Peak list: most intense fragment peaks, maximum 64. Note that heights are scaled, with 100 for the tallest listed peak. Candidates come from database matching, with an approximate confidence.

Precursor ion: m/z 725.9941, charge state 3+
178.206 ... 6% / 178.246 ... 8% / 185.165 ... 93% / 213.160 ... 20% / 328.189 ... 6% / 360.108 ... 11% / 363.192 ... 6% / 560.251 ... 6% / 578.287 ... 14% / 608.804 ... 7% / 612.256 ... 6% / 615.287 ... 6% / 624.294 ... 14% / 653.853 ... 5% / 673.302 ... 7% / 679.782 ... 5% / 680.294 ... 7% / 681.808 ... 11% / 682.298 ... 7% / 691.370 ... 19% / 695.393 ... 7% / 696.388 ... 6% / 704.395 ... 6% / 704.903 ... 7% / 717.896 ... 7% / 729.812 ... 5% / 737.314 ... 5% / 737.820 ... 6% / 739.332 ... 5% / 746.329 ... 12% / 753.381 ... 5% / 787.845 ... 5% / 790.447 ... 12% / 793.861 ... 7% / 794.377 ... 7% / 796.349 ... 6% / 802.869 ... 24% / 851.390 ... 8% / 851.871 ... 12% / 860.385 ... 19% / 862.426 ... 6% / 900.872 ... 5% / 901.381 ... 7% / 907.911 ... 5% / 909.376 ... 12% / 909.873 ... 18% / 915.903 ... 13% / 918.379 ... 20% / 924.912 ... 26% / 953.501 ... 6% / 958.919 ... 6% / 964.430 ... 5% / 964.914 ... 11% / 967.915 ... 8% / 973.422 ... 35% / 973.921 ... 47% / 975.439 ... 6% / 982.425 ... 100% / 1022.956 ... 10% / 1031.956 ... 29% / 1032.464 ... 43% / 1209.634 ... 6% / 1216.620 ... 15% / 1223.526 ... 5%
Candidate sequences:
1. LVDEDIEDAANYVLSQSEK with a calcium ion in place of two protons (+37.947 Da) (unlocalised) | 0.90
Measured neutral mass: 2174.960 Da
Fragment matches: 363.192: y3 +SEK; 578.287: y5 +SQ; 691.370: y6 +L; 790.447: y7 +V; 953.501: y8 +Y; 1209.634: y11 +AAN; 681.808: y12^2 +D[Cation:Ca]; 746.329: y13^2 +E; 802.869: y14^2 +I; 860.385: y15^2 +D; 924.912: y16^2 +E; 982.425: y17^2 +D; 1031.956: y18^2 +V; 213.160: b2 +LV; 328.189: b3 +D; 673.302: y12-NH3^2; 737.314: y13-H2O^2; 737.820: y13-NH3^2; 793.861: y14-H2O^2; 851.390: y15-H2O^2; 851.871: y15-NH3^2; 915.903: y16-H2O^2; 973.422: y17-H2O^2; 973.921: y17-NH3^2; 1022.956: y18-H2O^2; 185.165: a2; 360.108: internal DED; 1032.464: y18^2 M+1

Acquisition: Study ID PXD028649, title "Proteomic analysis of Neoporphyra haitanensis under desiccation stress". Sample origin: Pyropia haitanensis. Sample conditions: material: thalli; treatment: hydrated (control). For digestion, trypsin was used. MS instrument: Orbitrap Fusion Lumos | fragmentation: HCD.